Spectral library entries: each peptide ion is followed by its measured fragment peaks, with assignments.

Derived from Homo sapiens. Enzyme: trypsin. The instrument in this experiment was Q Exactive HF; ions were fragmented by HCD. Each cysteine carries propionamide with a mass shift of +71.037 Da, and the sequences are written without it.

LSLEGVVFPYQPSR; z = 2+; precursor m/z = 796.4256
110.071 14
120.080 35 immonium F
129.102 16
130.065 17
136.075 31 immonium Y
147.112 12
157.133 12
159.091 11
173.128 13 a2
175.118 19 y1
185.128 13
185.164 12
199.179 21
201.122 21 b2
217.081 10
227.175 28
243.132 16 internal-LE
256.165 18 internal-GVV
286.139 10 internal-EGV
296.196 18 b3-H2O
298.211 57
359.203 24 y3
369.177 14
369.248 26
389.180 9 internal-PYQ
468.243 25
486.254 13
567.315 10
747.375 95 y6
860.467 10
894.443 97 y7
993.509 100 y8
1012.518 10
1046.496 36
1092.586 15 y9
1110.490 31
1117.541 11
1149.602 55 y10
1181.527 10
1278.652 19 y11
Confidence in the match: firm, 99%

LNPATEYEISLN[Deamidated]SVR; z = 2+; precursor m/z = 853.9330
129.102 39
136.075 25 immonium Y
141.102 28 internal-PA-CO
147.112 22
169.097 41 internal-PA
175.118 25 y1
183.112 23
199.180 25
204.087 12
211.107 23 b2-NH3
227.175 22
228.134 33 b2
252.133 14 internal-PAT-H2O
270.144 35 internal-PAT
288.203 44
361.219 98 y3
370.126 26
399.185 21 internal-PATE
476.246 50 y4
499.169 29
676.360 79 y6
691.291 21 internal-PATEYE
731.361 33 y13-H2O++
740.367 36 y13++
789.449 50 y7
811.427 30
817.423 21
826.431 12
826.932 23
834.435 24
918.488 49 y8
1081.549 100 y9
1195.564 13
1210.597 38 y10
1311.638 79 y11
1347.567 12
1364.658 23 y12-H2O
1365.671 24 y12-H2O M+1
1382.671 26 y12
1479.723 44 y13
Confidence in the match: firm, 99%